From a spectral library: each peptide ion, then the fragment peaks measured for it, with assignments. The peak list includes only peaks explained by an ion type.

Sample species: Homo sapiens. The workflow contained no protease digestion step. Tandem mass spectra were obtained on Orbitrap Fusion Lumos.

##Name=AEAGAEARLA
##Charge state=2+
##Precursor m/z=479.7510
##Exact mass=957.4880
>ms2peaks
ion 102.055: 5 imm E
ion 173.093: 31 a2+
ion 201.088: 40 b2+
ion 203.140: 2 y2+
ion 258.109: 2 int(EAG)
ion 272.125: 5 b3+
ion 311.136: 2 b4-H2O+
ion 329.147: 3 b4+
ion 344.194: 2 y7++
ion 357.190: 23 int(EAR)
ion 430.279: 13 y4+
ion 541.312: 2 y5-H2O+
ion 559.322: 20 y5+
ion 630.359: 13 y6+
ion 669.371: 4 y7-H2O+
ion 687.381: 52 y7+
ion 740.411: 2 y8-H2O+
ion 741.392: 2 y8-NH3+
ion 758.419: 100 y8+
ion 869.451: 6 b9+
ion 887.460: 2 y9+
//
Confidence in the match: confident